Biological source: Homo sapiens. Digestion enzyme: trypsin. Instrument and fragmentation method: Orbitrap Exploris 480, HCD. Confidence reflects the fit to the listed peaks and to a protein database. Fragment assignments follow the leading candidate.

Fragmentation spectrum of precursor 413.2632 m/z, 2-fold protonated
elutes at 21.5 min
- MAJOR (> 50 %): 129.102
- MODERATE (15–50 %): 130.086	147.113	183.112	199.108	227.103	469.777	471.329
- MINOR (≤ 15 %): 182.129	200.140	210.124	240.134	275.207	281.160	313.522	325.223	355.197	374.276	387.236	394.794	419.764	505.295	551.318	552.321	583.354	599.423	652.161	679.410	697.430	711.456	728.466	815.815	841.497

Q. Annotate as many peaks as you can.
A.
| m/z | ion |
|---|---|
| 129.102 | y1-H2O+ |
| 130.086 | y1-NH3+ |
| 147.113 | y1+ |
| 199.108 | a2+ |
| 227.103 | b2+ |
| 275.207 | y2+ |
| 325.223 | KPV internal |
| 355.197 | b3+ |
| 374.276 | y3+ |
| 471.329 | y4+ |
| 551.318 | b5+ |
| 599.423 | y5+ |
| 679.410 | b6+ |
| 728.466 | y6+ |

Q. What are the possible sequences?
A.
1) PEKPVKK, near certain